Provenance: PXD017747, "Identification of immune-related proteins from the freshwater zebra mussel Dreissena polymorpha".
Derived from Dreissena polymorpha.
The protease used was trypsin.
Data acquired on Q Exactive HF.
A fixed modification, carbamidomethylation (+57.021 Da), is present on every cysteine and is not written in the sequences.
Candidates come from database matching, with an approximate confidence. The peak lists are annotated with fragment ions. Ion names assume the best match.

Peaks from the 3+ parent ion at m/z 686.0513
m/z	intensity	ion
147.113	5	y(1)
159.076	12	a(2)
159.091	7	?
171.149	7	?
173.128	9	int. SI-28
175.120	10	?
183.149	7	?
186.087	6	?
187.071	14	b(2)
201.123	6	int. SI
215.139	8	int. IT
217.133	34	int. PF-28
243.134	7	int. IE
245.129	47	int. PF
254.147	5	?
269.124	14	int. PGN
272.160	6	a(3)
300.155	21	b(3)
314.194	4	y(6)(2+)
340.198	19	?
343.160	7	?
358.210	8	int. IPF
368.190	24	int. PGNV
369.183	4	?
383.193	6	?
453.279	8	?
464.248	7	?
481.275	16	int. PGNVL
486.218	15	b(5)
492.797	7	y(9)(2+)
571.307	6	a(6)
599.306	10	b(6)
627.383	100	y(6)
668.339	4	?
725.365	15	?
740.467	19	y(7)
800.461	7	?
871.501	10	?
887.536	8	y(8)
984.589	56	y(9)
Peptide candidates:
* DAIEGITTASIPFIPGNVLK | very likely
Formula: C94H154N22O29
Calculated mass: 2055.1252 Da
Mass error: +3.3 ppm
Explained intensity: 78%
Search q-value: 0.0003
Source protein: Uncharacterized protein (DPMN_026950, A0A9D4RET4)
Residues: 424-443
Protein's organism: Dreissena polymorpha